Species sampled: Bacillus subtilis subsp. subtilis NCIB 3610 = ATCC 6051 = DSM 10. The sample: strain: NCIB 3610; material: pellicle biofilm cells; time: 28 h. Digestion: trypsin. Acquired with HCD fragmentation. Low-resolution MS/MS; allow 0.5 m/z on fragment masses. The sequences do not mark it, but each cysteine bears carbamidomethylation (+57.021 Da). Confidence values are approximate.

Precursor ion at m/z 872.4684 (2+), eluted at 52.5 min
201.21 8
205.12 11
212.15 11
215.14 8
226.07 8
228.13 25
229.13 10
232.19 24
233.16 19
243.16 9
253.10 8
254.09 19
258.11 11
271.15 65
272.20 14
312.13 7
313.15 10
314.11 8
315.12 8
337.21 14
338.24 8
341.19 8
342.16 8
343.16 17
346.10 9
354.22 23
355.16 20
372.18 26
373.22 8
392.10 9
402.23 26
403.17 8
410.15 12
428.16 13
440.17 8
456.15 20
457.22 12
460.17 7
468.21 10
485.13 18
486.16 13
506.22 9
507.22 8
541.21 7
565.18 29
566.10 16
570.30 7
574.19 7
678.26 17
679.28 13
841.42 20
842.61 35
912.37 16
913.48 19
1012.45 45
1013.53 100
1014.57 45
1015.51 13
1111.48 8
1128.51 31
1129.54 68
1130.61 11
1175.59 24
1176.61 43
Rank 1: GGIIDIYPLTSENPVR
ID confidence: high, 90%
Precursor error: +1.1 ppm | Cleavages seen: 6 of 15 | Protein match: Transcription-repair-coupling factor (mfd, P37474) | Protein's organism: Bacillus subtilis | Measured neutral mass: 1742.922 Da
Peak annotations: y4 = 485.13; y9 = 1012.45; y10 +Y = 1175.59; b3 +GGI = 228.13; b4 +I = 341.19; b5 +D = 456.15; y3-NH3 = 354.22; y4-NH3 = 468.21; a4 = 313.15; a5 = 428.16; a6 = 541.21